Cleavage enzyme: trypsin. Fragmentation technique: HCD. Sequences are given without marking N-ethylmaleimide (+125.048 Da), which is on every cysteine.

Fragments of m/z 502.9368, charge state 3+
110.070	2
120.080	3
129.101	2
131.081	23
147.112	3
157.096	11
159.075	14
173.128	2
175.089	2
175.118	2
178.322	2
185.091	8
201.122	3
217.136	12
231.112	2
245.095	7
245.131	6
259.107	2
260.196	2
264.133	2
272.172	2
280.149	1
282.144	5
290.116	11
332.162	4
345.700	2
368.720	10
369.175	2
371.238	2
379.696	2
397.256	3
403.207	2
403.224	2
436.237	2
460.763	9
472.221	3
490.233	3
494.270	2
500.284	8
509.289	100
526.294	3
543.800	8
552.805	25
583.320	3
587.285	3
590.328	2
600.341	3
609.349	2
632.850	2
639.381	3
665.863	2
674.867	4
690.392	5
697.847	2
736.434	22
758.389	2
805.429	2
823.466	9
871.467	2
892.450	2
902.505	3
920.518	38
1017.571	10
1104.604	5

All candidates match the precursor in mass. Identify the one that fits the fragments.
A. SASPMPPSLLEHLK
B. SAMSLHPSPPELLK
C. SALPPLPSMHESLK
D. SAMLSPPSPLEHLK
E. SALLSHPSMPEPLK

Option: D; peptide: SAMLSPPSPLEHLK. The b and y ion matches total 7 for A, 9 for B, 4 for C, 20 for D and 4 for E.

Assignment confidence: very strong
Peak labels: imm(H) = 110.070, y1-H2O = 129.101, a2 = 131.081, y1 = 147.112, internal SP-CO = 157.096, b2 = 159.075, internal LS-CO = 173.128, internal SP = 185.091, internal LS = 201.122, internal ML-CO = 217.136, internal ML = 245.131, y2 = 260.196, internal SPP-H2O = 264.133, internal SPP = 282.144, b3 = 290.116, internal MLS = 332.162, y6 2+ = 368.720, internal SPPS = 369.175, y3 = 397.256, y8 2+ = 460.763, b5-H2O = 472.221, b5 = 490.233, y9-H2O 2+ = 500.284, y9 2+ = 509.289, y4 = 526.294, y10-H2O 2+ = 543.800, y10 2+ = 552.805, b6 = 587.285, internal PLEHL = 590.328, y11-H2O 2+ = 600.341, y11 2+ = 609.349, y5 = 639.381, y12-H2O 2+ = 665.863, y12 2+ = 674.867, y6 = 736.434, y7 = 823.466, y8-H2O = 902.505, y8 = 920.518, y9 = 1017.571, y10 = 1104.604